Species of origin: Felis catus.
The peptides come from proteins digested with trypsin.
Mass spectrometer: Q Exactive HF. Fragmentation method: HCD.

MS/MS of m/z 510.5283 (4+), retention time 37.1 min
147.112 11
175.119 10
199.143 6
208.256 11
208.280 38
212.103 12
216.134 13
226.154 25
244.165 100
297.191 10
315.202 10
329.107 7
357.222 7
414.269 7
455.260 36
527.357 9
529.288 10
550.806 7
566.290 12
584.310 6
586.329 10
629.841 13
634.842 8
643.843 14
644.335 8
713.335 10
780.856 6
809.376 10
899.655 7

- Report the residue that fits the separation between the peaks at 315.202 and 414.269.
  The spacing comes out at 99.067. That corresponds to valine (V), residue mass 99.068.

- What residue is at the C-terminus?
  K (lysine).

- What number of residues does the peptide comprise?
  19 residues in total.

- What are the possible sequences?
  SKVVIAEKEVATAEEPNPK
Est. probability: 99%

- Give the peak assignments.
  147.112 → y1
199.143 → internal-VV
212.103 → internal-PN
216.134 → b2
226.154 → y2-H2O
244.165 → y2
297.191 → b3-H2O
315.202 → b3
414.269 → b4
455.260 → y4
527.357 → b5
566.290 → y5-H2O

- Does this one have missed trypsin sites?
  It contains 2, located after K2 and K8.